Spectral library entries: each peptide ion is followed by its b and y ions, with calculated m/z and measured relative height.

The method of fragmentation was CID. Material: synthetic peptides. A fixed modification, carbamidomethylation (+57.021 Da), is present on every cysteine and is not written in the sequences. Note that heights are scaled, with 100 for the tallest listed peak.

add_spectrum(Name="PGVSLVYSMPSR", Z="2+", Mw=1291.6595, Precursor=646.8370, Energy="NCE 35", ms2=[(254.150, 13, "b3"), (262.151, 1, "y2"), (341.182, 8, "b4"), (359.204, 29, "y3"), (454.266, 22, "b5"), (476.750, 1, "y8(2+)"), (490.244, 23, "y4"), (520.266, 1, "y9(2+)"), (553.334, 40, "b6"), (569.800, 1, "y10(2+)"), (577.276, 40, "y5"), (598.311, 1, "y11(2+)"), (716.398, 12, "b7"), (740.340, 100, "y6"), (803.430, 10, "b8"), (839.408, 62, "y7"), (934.470, 8, "b9"), (952.492, 15, "y8"), (1031.523, 3, "b10"), (1039.524, 29, "y9"), (1118.555, 1, "b11"), (1138.593, 5, "y10"), (1195.614, 3, "y11")])

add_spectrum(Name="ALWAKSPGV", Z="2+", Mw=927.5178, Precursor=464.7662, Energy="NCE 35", ms2=[(175.108, 1, "y2"), (185.128, 10, "b2"), (272.160, 3, "y3"), (329.190, 1, "b6(2+)"), (359.193, 2, "y4"), (371.208, 11, "b3"), (372.706, 100, "y7(2+)"), (377.716, 1, "b7(2+)"), (406.227, 1, "b8(2+)"), (429.248, 2, "y8(2+)"), (442.245, 8, "b4"), (487.287, 10, "y5"), (558.325, 21, "y6"), (570.340, 1, "b5"), (657.372, 3, "b6"), (744.404, 34, "y7"), (754.425, 1, "b7"), (811.446, 2, "b8")])

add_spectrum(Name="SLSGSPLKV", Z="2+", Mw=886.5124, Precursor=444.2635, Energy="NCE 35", ms2=[(118.086, 1, "y1"), (201.123, 39, "b2"), (228.663, 1, "y4(2+)"), (246.181, 8, "y2"), (272.179, 1, "y5(2+)"), (288.155, 6, "b3"), (344.205, 2, "y7(2+)"), (345.177, 1, "b4"), (359.265, 1, "y3"), (385.724, 12, "b8(2+)"), (400.747, 2, "y8(2+)"), (432.209, 3, "b5"), (456.318, 15, "y4"), (529.262, 1, "b6"), (543.350, 4, "y5"), (600.372, 13, "y6"), (642.346, 11, "b7"), (687.404, 100, "y7"), (770.441, 21, "b8"), (800.488, 1, "y8")])

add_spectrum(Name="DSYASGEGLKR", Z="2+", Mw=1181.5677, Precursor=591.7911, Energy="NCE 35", ms2=[(175.119, 15, "y1"), (203.066, 3, "b2"), (303.214, 12, "y2"), (330.195, 3, "y6(2+)"), (366.130, 9, "b3"), (373.711, 4, "y7(2+)"), (409.230, 23, "y8(2+)"), (416.298, 4, "y3"), (437.167, 13, "b4"), (473.319, 34, "y4"), (490.762, 60, "y9(2+)"), (504.735, 8, "b10(2+)"), (524.199, 11, "b5"), (534.278, 100, "y10(2+)"), (581.220, 12, "b6"), (602.362, 10, "y5"), (659.383, 51, "y6"), (710.263, 7, "b7"), (746.416, 83, "y7"), (767.284, 3, "b8"), (817.453, 49, "y8"), (880.368, 3, "b9"), (980.516, 8, "y9"), (1008.463, 7, "b10")])

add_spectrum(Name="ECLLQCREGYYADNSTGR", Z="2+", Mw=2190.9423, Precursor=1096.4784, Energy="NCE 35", ms2=[(333.188, 1, "y3"), (403.165, 2, "b3"), (420.220, 2, "y4"), (516.249, 5, "b4"), (534.263, 98, "y5"), (552.241, 1, "y10(2+)"), (644.307, 1, "b5"), (649.290, 8, "y6"), (655.287, 1, "b10(2+)"), (694.813, 2, "y12(2+)"), (720.327, 7, "y7"), (736.818, 1, "b11(2+)"), (772.337, 1, "b12(2+)"), (774.828, 3, "y13(2+)"), (804.338, 1, "b6"), (838.858, 3, "y14(2+)"), (883.390, 9, "y8"), (886.872, 1, "b14(2+)"), (895.400, 4, "y15(2+)"), (951.942, 3, "y16(2+)"), (960.439, 8, "b7"), (1031.957, 51, "y17(2+)"), (1046.454, 5, "y9"), (1089.482, 6, "b8"), (1103.475, 12, "y10"), (1146.503, 3, "b9"), (1232.518, 12, "y11"), (1309.566, 7, "b10"), (1388.619, 1, "y12"), (1472.630, 5, "b11"), (1543.667, 8, "b12"), (1658.694, 100, "b13"), (1676.708, 1, "y14"), (1772.737, 5, "b14"), (1859.769, 1, "b15")])

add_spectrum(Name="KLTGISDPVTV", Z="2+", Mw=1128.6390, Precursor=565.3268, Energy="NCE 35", ms2=[(219.134, 21, "y2"), (242.186, 2, "b2"), (257.173, 1, "b5(2+)"), (318.202, 1, "y3"), (343.234, 3, "b3"), (358.203, 4, "b7(2+)"), (400.255, 3, "b4"), (415.255, 11, "y4"), (456.263, 9, "b9(2+)"), (506.787, 100, "b10(2+)"), (513.340, 21, "b5"), (530.282, 27, "y5"), (600.372, 20, "b6"), (617.314, 15, "y6"), (715.398, 30, "b7"), (730.398, 4, "y7"), (787.420, 10, "y8"), (812.451, 3, "b8"), (888.467, 5, "y9"), (911.520, 60, "b9"), (1001.551, 3, "y10"), (1012.567, 20, "b10")])